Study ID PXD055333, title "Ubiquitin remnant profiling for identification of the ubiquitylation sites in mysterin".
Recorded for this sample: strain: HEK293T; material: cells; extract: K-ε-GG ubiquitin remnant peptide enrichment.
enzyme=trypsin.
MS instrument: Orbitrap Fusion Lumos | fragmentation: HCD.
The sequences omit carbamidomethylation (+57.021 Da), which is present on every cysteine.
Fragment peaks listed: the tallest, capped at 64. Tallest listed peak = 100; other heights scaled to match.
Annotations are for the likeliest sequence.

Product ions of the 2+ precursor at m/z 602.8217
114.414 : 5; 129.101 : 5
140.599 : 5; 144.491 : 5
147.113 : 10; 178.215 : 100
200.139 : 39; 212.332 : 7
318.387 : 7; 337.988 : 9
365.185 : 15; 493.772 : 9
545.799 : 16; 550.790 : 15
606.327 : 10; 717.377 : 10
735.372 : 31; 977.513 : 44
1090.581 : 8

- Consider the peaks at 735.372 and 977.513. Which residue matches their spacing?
  Taking the difference yields 242.141, in agreement with lysine (K) with a diglycine remnant of ubiquitin, residue mass 242.138.

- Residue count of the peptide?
  Length: 9 residues.

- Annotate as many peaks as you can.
  129.101 [y1-H2O] | 147.113 [y1] | 200.139 [a2] | 365.185 [y3] | 545.799 [y8++] | 606.327 [y5] | 735.372 [y6] | 977.513 [y7] | 1090.581 [y8]

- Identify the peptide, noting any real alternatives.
  NLK(+114.04)EQLSMK, probability 99%

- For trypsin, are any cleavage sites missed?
  None.